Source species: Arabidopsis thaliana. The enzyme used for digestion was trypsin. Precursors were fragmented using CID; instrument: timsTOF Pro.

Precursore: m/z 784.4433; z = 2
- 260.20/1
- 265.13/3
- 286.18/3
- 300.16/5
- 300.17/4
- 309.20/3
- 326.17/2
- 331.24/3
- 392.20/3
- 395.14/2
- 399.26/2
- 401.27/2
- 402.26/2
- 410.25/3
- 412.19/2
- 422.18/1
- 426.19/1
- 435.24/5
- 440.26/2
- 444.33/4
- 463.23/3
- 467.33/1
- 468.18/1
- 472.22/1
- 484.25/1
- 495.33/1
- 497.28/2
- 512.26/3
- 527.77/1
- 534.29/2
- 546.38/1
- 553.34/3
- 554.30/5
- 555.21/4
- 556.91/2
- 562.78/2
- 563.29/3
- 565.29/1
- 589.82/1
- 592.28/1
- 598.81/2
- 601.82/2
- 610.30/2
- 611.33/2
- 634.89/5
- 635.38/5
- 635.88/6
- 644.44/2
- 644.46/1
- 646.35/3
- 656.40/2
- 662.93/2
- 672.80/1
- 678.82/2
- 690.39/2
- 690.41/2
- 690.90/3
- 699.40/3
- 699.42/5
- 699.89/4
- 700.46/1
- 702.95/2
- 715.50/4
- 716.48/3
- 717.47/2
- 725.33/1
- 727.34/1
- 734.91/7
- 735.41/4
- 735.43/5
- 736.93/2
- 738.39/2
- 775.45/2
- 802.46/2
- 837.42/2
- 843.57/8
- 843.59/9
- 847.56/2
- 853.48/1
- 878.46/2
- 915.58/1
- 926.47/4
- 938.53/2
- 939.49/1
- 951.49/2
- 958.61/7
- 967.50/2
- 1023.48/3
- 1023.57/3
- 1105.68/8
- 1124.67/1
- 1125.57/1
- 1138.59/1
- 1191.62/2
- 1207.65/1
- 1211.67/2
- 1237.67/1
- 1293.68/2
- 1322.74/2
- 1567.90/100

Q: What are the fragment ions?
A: 260.20 = y2 +LK | 331.24 = y3 +A | 444.33 = y4 +I | 644.44 = y6 +VT | 843.57 = y8 +KA | 958.61 = y9 +D | 1105.68 = y10 +F | 553.34 = y10^2+ | 699.40 = y12^2+ +EY | 734.91 = y13^2+ +A | 300.16 = b3 +VAE | 463.23 = b4 +Y | 610.30 = b5 +F | 725.33 = b6 +D | 512.26 = b9^2+ +KAV | 562.78 = b10^2+ +T | 1237.67 = b11 +I | 690.39 = y12-H2O^2+ | 690.90 = y12-NH3^2+ | 592.28 = b5-H2O | 646.35 = b12-NH3^2+ | 775.45 = precursor-H2O^2+ | 1567.90 = precursor | 699.89 = y12^2+ iso1

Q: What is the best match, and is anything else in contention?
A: VAEYFDKAVTIALK (99%)

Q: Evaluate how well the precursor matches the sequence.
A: The calculated m/z equals 784.4401; accordingly, the error equals +4.0 ppm.

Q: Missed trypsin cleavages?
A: 1 altogether: after K7.

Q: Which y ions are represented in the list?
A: y2, y3, y4, y6, y8, y9, y10, y12 and y13.